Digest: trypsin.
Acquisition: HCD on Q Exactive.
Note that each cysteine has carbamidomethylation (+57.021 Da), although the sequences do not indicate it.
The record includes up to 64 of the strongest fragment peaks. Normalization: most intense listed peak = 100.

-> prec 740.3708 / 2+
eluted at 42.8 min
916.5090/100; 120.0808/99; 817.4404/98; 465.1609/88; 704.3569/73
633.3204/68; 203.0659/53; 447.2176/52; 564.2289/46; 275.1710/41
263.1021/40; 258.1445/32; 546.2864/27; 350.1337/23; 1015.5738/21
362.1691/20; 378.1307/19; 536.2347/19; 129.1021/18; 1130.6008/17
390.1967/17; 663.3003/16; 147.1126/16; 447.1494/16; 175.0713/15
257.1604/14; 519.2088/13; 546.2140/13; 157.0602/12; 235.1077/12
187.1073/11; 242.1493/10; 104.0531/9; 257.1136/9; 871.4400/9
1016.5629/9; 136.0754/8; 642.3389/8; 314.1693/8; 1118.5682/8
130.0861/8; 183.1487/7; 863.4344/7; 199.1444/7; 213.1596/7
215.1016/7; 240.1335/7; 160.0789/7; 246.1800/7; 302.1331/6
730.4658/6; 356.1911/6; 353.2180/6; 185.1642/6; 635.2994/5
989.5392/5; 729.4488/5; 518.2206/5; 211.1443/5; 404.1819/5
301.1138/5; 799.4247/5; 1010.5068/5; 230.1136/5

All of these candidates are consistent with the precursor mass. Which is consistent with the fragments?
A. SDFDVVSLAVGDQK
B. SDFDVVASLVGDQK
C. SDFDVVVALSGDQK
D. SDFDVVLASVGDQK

Choice D (SDFDVVLASVGDQK). b and y ions matched: 14 for A, 14 for B, 13 for C and 16 for D.

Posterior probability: 99%
Peak labels: 120.08 -> imm F | 129.10 -> y1-H2O | 130.09 -> y1-NH3 | 147.11 -> y1 | 175.07 -> a2 | 185.16 -> internal VL-CO | 187.11 -> internal SV | 199.14 -> internal VV | 203.07 -> b2 | 213.16 -> internal VL | 215.10 -> internal DV | 235.11 -> internal DF-CO | 257.16 -> y2-H2O | 258.14 -> y2-NH3 | 263.10 -> internal DF | 275.17 -> y2 | 301.11 -> internal GDQ | 314.17 -> internal DVV | 350.13 -> b3 | 362.17 -> internal FDV | 378.13 -> internal DFD | 390.20 -> y3 | 447.15 -> b4-H2O | 447.22 -> y4 | 465.16 -> b4 | 536.23 -> a5 | 546.21 -> b5-H2O | 546.29 -> y5 | 564.23 -> b5 | 633.32 -> y6 | 635.30 -> a6 | 663.30 -> b6 | 704.36 -> y7 | 799.42 -> y8-H2O | 817.44 -> y8 | 916.51 -> y9 | 1015.57 -> y10 | 1130.60 -> y11